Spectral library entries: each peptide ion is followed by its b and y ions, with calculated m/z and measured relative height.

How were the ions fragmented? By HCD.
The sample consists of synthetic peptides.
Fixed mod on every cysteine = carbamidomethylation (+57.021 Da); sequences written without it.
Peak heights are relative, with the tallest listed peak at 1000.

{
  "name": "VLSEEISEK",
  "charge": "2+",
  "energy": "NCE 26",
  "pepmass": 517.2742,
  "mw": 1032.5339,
  "Mz": [213.160, 300.192, 363.187, 411.198, 467.740, 476.271, 605.314, 734.357, 821.389, 934.473],
  "intensity": [240, 20, 40, 10, 40, 30, 40, 60, 1000, 130],
  "assignment": ["b2", "b3", "y3", "y7(2+)", "y8(2+)", "y4", "y5", "y6", "y7", "y8"]
}

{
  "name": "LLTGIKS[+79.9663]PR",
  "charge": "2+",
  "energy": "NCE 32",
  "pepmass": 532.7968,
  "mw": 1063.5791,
  "Mz": [175.119, 227.175, 272.172, 328.223, 340.678, 369.189, 385.245, 419.713, 439.170, 476.255, 498.329, 567.265, 626.424, 680.349, 737.371, 793.422, 838.418, 951.502],
  "intensity": [100, 210, 1000, 30, 10, 50, 70, 260, 40, 170, 30, 70, 10, 30, 120, 20, 250, 10],
  "assignment": ["y1", "b2", "y2", "b3", "y5(2+)", "y6(2+)", "b4", "y7(2+)", "y3", "y8(2+)", "b5", "y4", "b6", "y5", "y6", "b7", "y7", "y8"]
}

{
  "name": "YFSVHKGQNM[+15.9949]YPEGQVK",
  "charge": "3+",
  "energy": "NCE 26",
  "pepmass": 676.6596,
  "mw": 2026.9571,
  "Mz": [147.113, 246.181, 311.139, 329.182, 374.240, 398.171, 410.714, 431.261, 474.240, 531.262, 541.253, 560.304, 604.779, 605.282, 634.298, 657.357, 686.311, 697.840, 762.393, 766.370, 799.359, 815.904, 819.415, 820.420, 859.420, 891.899, 932.954, 947.473, 967.455, 1061.516, 1081.498, 1208.552, 1209.557, 1266.578, 1371.615, 1394.673],
  "intensity": [170, 150, 270, 120, 20, 120, 20, 270, 20, 30, 10, 100, 40, 20, 50, 1000, 30, 110, 30, 230, 20, 50, 50, 230, 270, 20, 60, 30, 30, 80, 30, 30, 20, 120, 20, 40],
  "assignment": ["y1", "y2", "b2", "y6(2+)", "y3", "b3", "y7(2+)", "y4", "b8(2+)", "b9(2+)", "y9(2+)", "y5", "b10(2+)", "y10(2+)", "b5", "y6", "b11(2+)", "y12(2+)", "b6", "y13(2+)", "b13(2+)", "y14(2+)", "b7", "y7", "y15(2+)", "b15(2+)", "y16(2+)", "b8", "y8", "b9", "y9", "b10", "y10", "y11", "b11", "y12"]
}

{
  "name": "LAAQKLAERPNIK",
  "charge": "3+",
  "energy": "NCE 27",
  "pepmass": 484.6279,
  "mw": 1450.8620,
  "Mz": [147.113, 185.128, 256.166, 314.200, 384.224, 414.240, 470.782, 471.293, 512.319, 534.830, 596.844, 598.859, 627.394, 634.378, 653.385, 669.896, 756.436, 827.473, 940.557, 1068.652],
  "intensity": [50, 210, 30, 10, 10, 20, 70, 50, 20, 180, 90, 140, 20, 1000, 80, 640, 10, 50, 50, 20],
  "assignment": ["y1", "b2", "b3", "y5(2+)", "b4", "y7(2+)", "y8(2+)", "y4", "b5", "y9(2+)", "b11(2+)", "y10(2+)", "y5", "y11(2+)", "b12(2+)", "y12(2+)", "y6", "y7", "y8", "y9"]
}

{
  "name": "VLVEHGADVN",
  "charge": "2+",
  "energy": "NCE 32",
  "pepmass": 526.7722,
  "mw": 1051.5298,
  "Mz": [133.061, 213.160, 232.129, 312.228, 411.211, 578.330, 612.274, 635.351, 706.388, 741.316, 821.415, 840.385, 920.484, 953.469],
  "intensity": [780, 270, 70, 30, 50, 110, 100, 60, 90, 50, 1000, 310, 320, 100],
  "assignment": ["y1", "b2", "y2", "b3", "b8(2+)", "b5", "y6", "b6", "b7", "y7", "b8", "y8", "b9", "y9"]
}

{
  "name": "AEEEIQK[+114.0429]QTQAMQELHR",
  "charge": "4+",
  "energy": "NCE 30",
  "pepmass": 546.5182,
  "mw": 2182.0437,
  "Mz": [175.119, 201.087, 312.178, 330.130, 407.205, 425.262, 442.724, 459.172, 495.253, 506.753, 554.305, 557.277, 572.256, 575.634, 621.306, 650.312, 682.363, 742.375, 806.405, 813.404, 862.947, 884.441, 1012.499, 1113.547],
  "intensity": [370, 1000, 320, 130, 180, 270, 110, 170, 100, 160, 510, 370, 100, 180, 230, 200, 820, 520, 230, 580, 220, 660, 160, 120],
  "assignment": ["y1", "b2", "y2", "b3", "y6(2+)", "y3", "y7(2+)", "b4", "y11(3+)", "y8(2+)", "y4", "y9(2+)", "b5", "y13(3+)", "y10(2+)", "b10(2+)", "y5", "y11(2+)", "y12(2+)", "y6", "y13(2+)", "y7", "y8", "y9"]
}

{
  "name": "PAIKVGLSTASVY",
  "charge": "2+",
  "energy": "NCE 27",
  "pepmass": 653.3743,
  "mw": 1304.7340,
  "Mz": [169.097, 182.081, 281.150, 282.181, 368.182, 410.276, 434.269, 439.219, 469.787, 509.345, 513.303, 562.837, 566.366, 679.450, 766.482, 867.530, 938.567, 1024.567, 1025.599, 1124.667, 1137.651, 1208.688],
  "intensity": [361, 556, 500, 194, 83, 139, 83, 28, 417, 139, 1000, 167, 56, 167, 111, 83, 250, 56, 528, 83, 83, 28],
  "assignment": ["b2", "y1", "y2", "b3", "y3", "b4", "b9(2+)", "y4", "b10(2+)", "b5", "b11(2+)", "b12(2+)", "b6", "b7", "b8", "b9", "b10", "y10", "b11", "b12", "y11", "y12"]
}

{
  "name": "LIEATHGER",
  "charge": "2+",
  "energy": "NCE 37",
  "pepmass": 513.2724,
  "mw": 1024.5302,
  "Mz": [175.119, 227.175, 249.625, 335.667, 356.218, 361.183, 400.188, 456.730, 498.242, 599.290, 670.327, 799.369, 912.453],
  "intensity": [410, 240, 90, 100, 40, 180, 90, 30, 230, 230, 430, 1000, 110],
  "assignment": ["y1", "b2", "y4(2+)", "y6(2+)", "b3", "y3", "y7(2+)", "y8(2+)", "y4", "y5", "y6", "y7", "y8"]
}

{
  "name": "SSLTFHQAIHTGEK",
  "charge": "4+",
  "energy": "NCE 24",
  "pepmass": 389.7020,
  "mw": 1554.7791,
  "Mz": [147.113, 175.071, 286.145, 333.177, 340.846, 389.203, 389.868, 423.551, 434.225, 461.246, 490.256, 493.259, 510.765, 571.283, 584.299, 634.823, 684.367, 755.405, 883.463],
  "intensity": [431, 379, 121, 121, 172, 931, 466, 689, 345, 914, 328, 52, 845, 310, 483, 1000, 103, 138, 172],
  "assignment": ["y1", "b2", "y5(2+)", "y3", "y9(3+)", "b4", "y10(3+)", "y11(3+)", "y4", "y12(3+)", "y13(3+)", "b9(2+)", "y9(2+)", "y5", "y10(2+)", "y11(2+)", "y6", "y7", "y8"]
}

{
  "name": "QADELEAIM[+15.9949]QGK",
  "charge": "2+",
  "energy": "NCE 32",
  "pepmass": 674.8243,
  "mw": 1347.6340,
  "Mz": [147.113, 200.103, 204.134, 315.130, 332.193, 444.173, 453.242, 479.228, 557.257, 592.312, 663.349, 686.299, 757.336, 792.392, 905.476, 1034.519, 1149.546, 1202.536, 1220.583],
  "intensity": [90, 290, 290, 110, 340, 160, 20, 850, 80, 410, 930, 20, 50, 1000, 490, 180, 370, 20, 100],
  "assignment": ["y1", "b2", "y2", "b3", "y3", "b4", "y8(2+)", "y4", "b5", "y5", "y6", "b6", "b7", "y7", "y8", "y9", "y10", "b11", "y11"]
}

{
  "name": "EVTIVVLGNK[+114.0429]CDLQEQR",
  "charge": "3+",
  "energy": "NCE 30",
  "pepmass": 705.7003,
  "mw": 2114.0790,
  "Mz": [175.119, 229.118, 303.178, 330.166, 432.220, 443.250, 542.318, 560.279, 595.783, 652.804, 673.363, 681.315, 737.857, 787.391, 788.390, 836.925, 893.467, 943.991, 948.420, 1190.558, 1361.623, 1474.707],
  "intensity": [290, 350, 320, 250, 330, 110, 140, 320, 300, 250, 200, 620, 1000, 620, 640, 530, 120, 130, 640, 140, 350, 100],
  "assignment": ["y1", "b2", "y2", "b3", "y3", "b4", "b5", "y4", "y8(2+)", "y9(2+)", "y5", "y10(2+)", "y11(2+)", "y12(2+)", "y6", "y13(2+)", "y14(2+)", "y15(2+)", "y7", "y8", "y10", "y11"]
}

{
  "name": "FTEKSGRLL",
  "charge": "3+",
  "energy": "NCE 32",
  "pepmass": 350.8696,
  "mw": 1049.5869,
  "Mz": [132.102, 245.186, 337.221, 401.287, 452.267, 458.309, 545.341, 673.436, 802.478],
  "intensity": [20, 20, 90, 10, 50, 210, 1000, 490, 50],
  "assignment": ["y1", "y2", "y6(2+)", "y3", "y8(2+)", "y4", "y5", "y6", "y7"]
}